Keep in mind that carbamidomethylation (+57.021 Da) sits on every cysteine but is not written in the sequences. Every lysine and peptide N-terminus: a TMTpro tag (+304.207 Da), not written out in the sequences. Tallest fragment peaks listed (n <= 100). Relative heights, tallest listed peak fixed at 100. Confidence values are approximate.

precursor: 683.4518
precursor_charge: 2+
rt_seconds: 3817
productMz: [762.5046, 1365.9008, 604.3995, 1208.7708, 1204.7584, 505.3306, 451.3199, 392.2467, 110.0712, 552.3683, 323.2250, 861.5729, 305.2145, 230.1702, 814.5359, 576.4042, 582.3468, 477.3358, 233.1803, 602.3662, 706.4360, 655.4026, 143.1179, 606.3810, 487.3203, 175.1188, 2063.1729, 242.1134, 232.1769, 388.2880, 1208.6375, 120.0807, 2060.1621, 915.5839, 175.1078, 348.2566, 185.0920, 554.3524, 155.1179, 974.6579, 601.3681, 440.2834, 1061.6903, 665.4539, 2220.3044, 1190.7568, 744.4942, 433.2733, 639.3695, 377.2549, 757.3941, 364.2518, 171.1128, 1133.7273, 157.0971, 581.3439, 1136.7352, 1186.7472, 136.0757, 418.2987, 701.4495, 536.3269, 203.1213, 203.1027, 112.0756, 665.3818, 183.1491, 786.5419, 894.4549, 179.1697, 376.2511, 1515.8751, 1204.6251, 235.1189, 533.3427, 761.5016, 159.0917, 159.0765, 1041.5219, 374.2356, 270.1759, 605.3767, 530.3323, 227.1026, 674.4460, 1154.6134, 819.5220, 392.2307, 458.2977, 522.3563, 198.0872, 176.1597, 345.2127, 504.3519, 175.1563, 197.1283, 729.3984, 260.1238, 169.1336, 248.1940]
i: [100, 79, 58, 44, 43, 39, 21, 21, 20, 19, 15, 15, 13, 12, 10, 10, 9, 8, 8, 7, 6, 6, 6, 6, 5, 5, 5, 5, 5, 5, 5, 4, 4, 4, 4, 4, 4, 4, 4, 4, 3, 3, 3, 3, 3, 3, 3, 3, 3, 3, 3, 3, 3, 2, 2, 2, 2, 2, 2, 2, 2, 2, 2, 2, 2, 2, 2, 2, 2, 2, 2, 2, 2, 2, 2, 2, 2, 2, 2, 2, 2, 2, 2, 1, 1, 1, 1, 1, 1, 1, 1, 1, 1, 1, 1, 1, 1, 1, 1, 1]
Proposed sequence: SIVPITK 99%
Chemical formula: C51[13C]14H114N10[15N]4O16 | Share of listed intensity explained: 55% | Cleavages seen: 6 of 6 | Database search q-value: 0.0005 | Species: Rattus norvegicus | Order taken from the database: none
Ions assigned:
mz,ion
169.13,int. VP-CO
197.13,int. VP
305.21,cleaved tag
364.25,a1
392.25,b1
451.32,y1
477.34,a2
487.32,b2-H2O
505.33,b2
552.37,y2
576.40,a3
604.40,b3
665.45,y3
674.45,precursor-H2O 2+
701.45,b4
744.49,y4-H2O
762.50,y4
786.54,a5
814.54,b5
861.57,y5
915.58,b6
974.66,y6
1365.90,precursor

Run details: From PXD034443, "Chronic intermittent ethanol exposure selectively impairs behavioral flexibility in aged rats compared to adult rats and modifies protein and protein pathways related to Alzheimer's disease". The biological material was derived from Rattus norvegicus. Experimental condition: material: hippocampus; time: aged (70 weeks old at start); tmt mix: ethanol gavage and water gavage rats; fraction: 5. Protein digestion was performed with trypsin. The spectra were recorded on Q Exactive HF.